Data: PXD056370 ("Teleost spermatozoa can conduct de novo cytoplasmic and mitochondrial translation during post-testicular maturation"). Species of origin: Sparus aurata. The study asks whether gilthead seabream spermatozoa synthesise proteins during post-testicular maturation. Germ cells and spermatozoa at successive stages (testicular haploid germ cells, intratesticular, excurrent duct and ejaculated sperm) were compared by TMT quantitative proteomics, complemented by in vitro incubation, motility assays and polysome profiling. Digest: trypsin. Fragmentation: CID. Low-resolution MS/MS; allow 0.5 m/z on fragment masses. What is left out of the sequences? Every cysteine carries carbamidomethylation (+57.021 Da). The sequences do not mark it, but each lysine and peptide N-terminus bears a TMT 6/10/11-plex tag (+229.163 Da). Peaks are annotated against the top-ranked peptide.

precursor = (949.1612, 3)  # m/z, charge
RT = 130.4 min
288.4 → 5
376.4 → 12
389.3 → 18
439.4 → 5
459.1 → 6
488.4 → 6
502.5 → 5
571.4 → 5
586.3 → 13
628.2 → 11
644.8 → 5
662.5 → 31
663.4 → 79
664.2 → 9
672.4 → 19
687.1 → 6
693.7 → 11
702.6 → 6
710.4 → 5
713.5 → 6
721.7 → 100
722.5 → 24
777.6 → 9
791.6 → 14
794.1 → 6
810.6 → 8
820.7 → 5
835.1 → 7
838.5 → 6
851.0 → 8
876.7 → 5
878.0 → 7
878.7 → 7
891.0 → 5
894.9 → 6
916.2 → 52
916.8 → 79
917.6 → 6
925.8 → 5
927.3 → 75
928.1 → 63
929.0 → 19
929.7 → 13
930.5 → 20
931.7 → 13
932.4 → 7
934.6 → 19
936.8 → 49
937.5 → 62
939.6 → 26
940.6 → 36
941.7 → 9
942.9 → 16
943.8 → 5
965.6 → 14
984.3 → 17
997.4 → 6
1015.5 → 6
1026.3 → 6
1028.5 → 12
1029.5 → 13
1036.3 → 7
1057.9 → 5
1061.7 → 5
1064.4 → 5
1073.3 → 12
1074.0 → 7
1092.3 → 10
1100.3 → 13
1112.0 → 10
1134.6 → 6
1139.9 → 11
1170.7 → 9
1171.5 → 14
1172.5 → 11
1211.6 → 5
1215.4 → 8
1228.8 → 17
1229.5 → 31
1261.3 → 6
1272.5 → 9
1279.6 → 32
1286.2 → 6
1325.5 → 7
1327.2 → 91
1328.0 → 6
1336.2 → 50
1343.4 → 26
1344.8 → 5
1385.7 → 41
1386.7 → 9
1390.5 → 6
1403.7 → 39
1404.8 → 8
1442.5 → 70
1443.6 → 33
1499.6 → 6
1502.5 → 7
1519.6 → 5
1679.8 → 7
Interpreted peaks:
- 389.3: y3
- 459.1: a2
- 586.3: b9^2
- 662.5: y5
- 672.4: b11^2
- 721.7: b12^2
- 916.2: b6
- 940.6: b16^2
- 965.6: y18^2 or y8
- 984.3: b17^2
- 1028.5: b18^2
- 1029.5: b7
- 1064.4: y9
- 1092.3: b19^2
- 1100.3: b8
- 1171.5: b9
- 1229.5: b21^2
- 1272.5: b10
- 1279.6: b22^2
- 1325.5: b11-18
- 1327.2: b23-18^2
- 1336.2: b23^2
- 1343.4: b11
- 1403.7: y12
- 1404.8: y12 13C
- 1442.5: b12
- 1443.6: b12 13C
- 1502.5: y13
Top hit: EQTEQALAATAVPLEVSSECLTLR [99%]
Modifications: only the fixed ones; Elemental formula: C118[13C]4H206N31[15N]O43S; Error: -4.4 ppm; Matched intensity: 43%; Protein match: Tektin (TEKT2, A0A671Z047); Position in protein: 97-120; Order not shown by the fragments: E1-A6, P13-E15, C20-L21